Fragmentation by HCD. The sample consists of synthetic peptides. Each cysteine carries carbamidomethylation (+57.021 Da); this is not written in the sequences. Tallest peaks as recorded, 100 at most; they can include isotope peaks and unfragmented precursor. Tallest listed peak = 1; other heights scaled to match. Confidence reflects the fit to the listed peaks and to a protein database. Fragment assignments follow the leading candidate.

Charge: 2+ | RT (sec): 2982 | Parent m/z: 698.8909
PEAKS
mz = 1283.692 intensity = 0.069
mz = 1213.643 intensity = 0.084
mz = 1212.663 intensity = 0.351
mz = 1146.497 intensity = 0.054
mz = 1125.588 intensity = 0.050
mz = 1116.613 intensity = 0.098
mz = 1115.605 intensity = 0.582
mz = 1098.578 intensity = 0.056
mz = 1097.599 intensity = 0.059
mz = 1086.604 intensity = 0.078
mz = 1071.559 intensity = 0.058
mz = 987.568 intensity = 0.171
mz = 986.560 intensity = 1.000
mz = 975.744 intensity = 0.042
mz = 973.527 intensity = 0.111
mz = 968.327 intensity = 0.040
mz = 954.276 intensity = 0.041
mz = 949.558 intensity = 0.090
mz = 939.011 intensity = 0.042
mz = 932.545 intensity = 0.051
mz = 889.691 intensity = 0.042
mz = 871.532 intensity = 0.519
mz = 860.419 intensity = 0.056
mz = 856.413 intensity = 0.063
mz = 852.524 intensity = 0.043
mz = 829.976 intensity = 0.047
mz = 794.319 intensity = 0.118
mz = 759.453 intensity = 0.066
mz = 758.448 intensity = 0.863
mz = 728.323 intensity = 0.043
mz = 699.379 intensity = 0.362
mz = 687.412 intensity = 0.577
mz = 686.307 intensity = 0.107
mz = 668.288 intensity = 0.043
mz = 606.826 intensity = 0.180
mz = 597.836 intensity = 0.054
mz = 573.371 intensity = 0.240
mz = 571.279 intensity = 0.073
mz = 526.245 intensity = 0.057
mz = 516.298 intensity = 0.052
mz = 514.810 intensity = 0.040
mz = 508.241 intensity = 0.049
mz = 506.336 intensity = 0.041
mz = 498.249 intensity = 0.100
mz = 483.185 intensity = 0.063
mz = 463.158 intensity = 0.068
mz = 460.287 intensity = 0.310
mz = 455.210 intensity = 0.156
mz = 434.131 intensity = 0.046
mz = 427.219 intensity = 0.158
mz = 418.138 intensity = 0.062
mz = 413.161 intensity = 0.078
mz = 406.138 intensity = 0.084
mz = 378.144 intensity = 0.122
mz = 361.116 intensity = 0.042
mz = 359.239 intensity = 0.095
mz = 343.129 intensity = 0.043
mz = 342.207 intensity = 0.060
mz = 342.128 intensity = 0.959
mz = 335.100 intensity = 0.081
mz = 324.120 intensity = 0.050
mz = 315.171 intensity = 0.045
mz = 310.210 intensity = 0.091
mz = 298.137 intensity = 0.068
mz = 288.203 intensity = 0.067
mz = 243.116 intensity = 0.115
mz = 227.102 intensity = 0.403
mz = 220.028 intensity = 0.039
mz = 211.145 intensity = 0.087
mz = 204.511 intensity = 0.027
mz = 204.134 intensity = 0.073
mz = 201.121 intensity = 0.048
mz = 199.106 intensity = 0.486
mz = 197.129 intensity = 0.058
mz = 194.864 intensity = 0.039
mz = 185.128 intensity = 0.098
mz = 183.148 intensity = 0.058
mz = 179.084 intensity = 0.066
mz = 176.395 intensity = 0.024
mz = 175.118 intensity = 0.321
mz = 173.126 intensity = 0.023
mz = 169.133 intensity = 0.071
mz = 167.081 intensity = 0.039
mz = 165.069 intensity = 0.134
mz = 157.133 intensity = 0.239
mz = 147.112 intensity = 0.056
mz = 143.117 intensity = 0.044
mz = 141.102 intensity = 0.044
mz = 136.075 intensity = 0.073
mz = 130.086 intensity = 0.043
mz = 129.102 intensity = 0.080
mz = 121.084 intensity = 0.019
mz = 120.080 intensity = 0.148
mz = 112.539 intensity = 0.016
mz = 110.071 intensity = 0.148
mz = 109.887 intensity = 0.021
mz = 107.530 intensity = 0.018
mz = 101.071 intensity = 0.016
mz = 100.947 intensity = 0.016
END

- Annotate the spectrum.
  175.12 y1 +R
288.20 y2 +L
359.24 y3 +A
460.29 y4 +T
573.37 y5 +L
687.41 y6 +N
758.45 y7 +A
871.53 y8 +L
986.56 y9 +D
1115.61 y10 +E
1212.66 y11 +P
606.83 y11^2+
1283.69 y12 +A
185.13 b2 +LA
526.25 b5 +PED
1097.60 y10-H2O
1098.58 y10-NH3
508.24 b5-H2O
157.13 a2
199.11 int PE-CO
227.10 int PE
298.14 int APE
324.12 int PED-H2O
342.13 int PED
455.21 int PEDL
343.13 int PED 13C
759.45 y7 13C
987.57 y9 13C
1116.61 y10 13C

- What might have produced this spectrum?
  - LAPEDLANLTALR (near certain)